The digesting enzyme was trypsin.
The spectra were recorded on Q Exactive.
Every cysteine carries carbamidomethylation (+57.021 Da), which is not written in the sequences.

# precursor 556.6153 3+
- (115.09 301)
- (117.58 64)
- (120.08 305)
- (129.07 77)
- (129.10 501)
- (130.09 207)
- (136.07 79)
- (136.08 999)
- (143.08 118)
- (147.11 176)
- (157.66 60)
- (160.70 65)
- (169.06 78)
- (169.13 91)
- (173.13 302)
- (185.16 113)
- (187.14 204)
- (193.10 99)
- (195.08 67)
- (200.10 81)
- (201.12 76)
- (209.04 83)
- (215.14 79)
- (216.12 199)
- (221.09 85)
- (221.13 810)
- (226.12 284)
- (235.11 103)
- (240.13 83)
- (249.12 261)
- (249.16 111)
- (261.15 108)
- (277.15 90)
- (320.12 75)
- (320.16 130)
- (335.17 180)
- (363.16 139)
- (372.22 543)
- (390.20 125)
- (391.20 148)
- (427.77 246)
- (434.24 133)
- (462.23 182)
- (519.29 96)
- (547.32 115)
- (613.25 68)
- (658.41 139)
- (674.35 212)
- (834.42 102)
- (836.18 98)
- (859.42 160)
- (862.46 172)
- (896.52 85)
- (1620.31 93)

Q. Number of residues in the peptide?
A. A total of 16 residues.

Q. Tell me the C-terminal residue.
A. Lysine [K].

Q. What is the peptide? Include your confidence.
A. AAGYVIYAGQGNLENK, 0.99

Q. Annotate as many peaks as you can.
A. a2 at 115.09 | y1-H2O at 129.10 | y1-NH3 at 130.09 | imm. Y at 136.08 | b2 at 143.08 | y1 at 147.11 | b3 at 200.10 | y2 at 261.15 | internal GYV at 320.16 | a4 at 335.17 | b4 at 363.16 | y3 at 390.20 | internal AGYV at 391.20 | a5 at 434.24 | b5 at 462.23 | y6 at 674.35 | parent(2+) at 834.42 | y8 at 859.42